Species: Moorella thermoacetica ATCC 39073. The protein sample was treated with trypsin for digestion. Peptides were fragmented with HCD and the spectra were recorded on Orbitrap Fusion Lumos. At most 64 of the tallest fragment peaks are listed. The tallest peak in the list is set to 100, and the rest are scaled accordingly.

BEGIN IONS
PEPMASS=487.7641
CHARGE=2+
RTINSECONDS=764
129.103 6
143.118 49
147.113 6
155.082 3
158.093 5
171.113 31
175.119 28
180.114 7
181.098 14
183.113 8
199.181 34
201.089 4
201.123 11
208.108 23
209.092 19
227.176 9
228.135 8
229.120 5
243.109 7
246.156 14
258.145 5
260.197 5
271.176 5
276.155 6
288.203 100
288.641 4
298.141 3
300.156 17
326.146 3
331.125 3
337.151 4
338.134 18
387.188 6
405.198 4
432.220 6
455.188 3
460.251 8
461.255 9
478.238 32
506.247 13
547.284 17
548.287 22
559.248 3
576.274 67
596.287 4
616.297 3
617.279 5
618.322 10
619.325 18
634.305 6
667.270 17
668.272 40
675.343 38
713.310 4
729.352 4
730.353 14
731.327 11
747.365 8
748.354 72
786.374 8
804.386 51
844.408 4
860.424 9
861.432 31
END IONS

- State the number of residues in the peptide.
  Peptide length = 8 residues.

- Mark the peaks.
  147.113 y1 | 276.155 y2 | 405.198 y3 | 506.247 y4 | 634.305 y5 | 748.354 y6 | 861.432 y7 | 227.176 b2 | 129.103 y1-H2O | 258.145 y2-H2O | 387.188 y3-H2O | 616.297 y5-H2O | 617.279 y5-NH3 | 731.327 y6-NH3 | 844.408 y7-NH3 | 199.181 a2

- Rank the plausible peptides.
  ILNQTEEK (almost certain, 99%)
Likely co-fragmented peptide: QPEASGDIR/2 at m/z 486.74, with 175.119 y1 | 288.203 y2 | 460.251 y4 | 547.284 y5 | 618.322 y6 | 747.365 y7